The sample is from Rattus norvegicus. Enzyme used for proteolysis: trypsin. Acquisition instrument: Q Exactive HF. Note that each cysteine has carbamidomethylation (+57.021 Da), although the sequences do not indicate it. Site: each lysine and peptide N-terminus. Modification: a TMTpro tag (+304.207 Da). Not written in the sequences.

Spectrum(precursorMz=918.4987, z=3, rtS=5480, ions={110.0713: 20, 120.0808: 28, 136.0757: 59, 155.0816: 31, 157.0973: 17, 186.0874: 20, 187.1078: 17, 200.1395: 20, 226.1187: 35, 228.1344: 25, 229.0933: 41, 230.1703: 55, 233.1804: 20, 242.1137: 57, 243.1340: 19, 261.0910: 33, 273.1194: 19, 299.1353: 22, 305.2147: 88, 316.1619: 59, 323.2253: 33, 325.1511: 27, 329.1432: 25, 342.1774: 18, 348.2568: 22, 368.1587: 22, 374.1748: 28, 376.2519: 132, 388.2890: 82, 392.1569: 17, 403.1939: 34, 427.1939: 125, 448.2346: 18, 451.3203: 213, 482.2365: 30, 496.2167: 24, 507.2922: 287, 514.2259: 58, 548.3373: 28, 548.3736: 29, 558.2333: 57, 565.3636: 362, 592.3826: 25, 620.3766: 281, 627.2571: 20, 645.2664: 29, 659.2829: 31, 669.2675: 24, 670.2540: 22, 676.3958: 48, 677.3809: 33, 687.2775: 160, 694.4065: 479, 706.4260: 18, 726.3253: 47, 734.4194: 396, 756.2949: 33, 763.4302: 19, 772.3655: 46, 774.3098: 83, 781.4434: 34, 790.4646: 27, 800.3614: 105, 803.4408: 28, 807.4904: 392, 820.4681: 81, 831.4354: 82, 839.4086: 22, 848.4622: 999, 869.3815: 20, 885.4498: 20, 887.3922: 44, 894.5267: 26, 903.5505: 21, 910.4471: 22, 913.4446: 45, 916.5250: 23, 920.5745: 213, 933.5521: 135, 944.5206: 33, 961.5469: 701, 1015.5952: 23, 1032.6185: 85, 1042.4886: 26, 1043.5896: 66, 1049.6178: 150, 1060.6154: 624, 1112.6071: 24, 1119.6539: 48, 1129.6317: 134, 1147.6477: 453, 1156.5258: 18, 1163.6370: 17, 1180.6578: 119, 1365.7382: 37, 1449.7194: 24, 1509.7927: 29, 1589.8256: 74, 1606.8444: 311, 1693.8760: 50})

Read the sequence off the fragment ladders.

Neutral precursor mass: 2752.474 Da, from m/z 918.4987 at charge 3+.

From a start of water plus a proton (19.018), the y ions read from the C-terminal end:
y1 451.3203: +432.3025 = K(+304.21)
y2 565.3636: +114.0433 = N
y3 694.4065: +129.0429 = E
y4 807.4904: +113.0839 = L/I
y5 920.5745: +113.0841 = L/I
y6 1049.6178: +129.0433 = E
y7 1180.6578: +131.0400 = M
y9 1365.7382: +185.0804 = a gap that fits A + N, or G + Q (order open)
y11 1509.7927: +144.0545 = a gap that fits G + S (order open)
y12 1606.8444: +97.0517 = P
y13 1693.8760: +87.0316 = S
How far from the last y ion to MH+? 1059.61 = an unread stretch

Take a proton (1.007) as the start and read the b series from the N-terminus:
b1 376.2519: +375.2446 = A with the terminal +304.21
b2 507.2922: +131.0403 = M
b3 620.3766: +113.0844 = L/I
b4 734.4194: +114.0428 = N
b5 848.4622: +114.0428 = N
b6 961.5469: +113.0847 = L/I
b7 1060.6154: +99.0685 = V
b8 1147.6477: +87.0323 = S

What the steps support is AMLNNLVSP<144.0545><185.0804>MELLENK; they leave the rest open. L is written for L/I.

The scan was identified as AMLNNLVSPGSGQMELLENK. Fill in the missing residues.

144.0545 = GS (calculated 144.053)
185.0804 = GQ (calculated 185.080)
The peptide's calculated mass is 2752.475 Da.

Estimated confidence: 99%
Marked peaks:
  155.0816 int. PG
  186.0874 int. GQ
  187.1078 int. VS
  200.1395 int. LN-CO
  228.1344 int. LN
  229.0933 int. NN
  242.1137 int. SPG
  243.1340 int. EL
  261.0910 int. ME
  273.1194 int. SGQ
  299.1353 int. PGSG
  305.2147 whole tag
  329.1432 int. SPGS
  342.1774 int. LNN
  348.2568 a1
  374.1748 int. MEL
  376.2519 b1
  427.1939 int. PGSGQ
  451.3203 y1
  507.2922 b2
  548.3373 y2-NH3
  558.2333 int. PGSGQM
  565.3636 y2
  592.3826 a3
  620.3766 b3
  676.3958 y3-H2O
  677.3809 y3-NH3
  694.4065 y3
  706.4260 a4
  734.4194 b4
  790.4646 y4-NH3
  807.4904 y4
  820.4681 a5
  831.4354 b5-NH3
  848.4622 b5
  903.5505 y5-NH3
  920.5745 y5
  933.5521 a6
  944.5206 b6-NH3
  961.5469 b6
  1032.6185 a7
  1043.5896 b7-NH3
  1049.6178 y6
  1060.6154 b7
  1119.6539 a8
  1129.6317 b8-H2O
  1147.6477 b8
  1163.6370 y7-NH3
  1180.6578 y7
  1365.7382 y9
  1509.7927 y11
  1589.8256 y12-NH3
  1606.8444 y12
  1693.8760 y13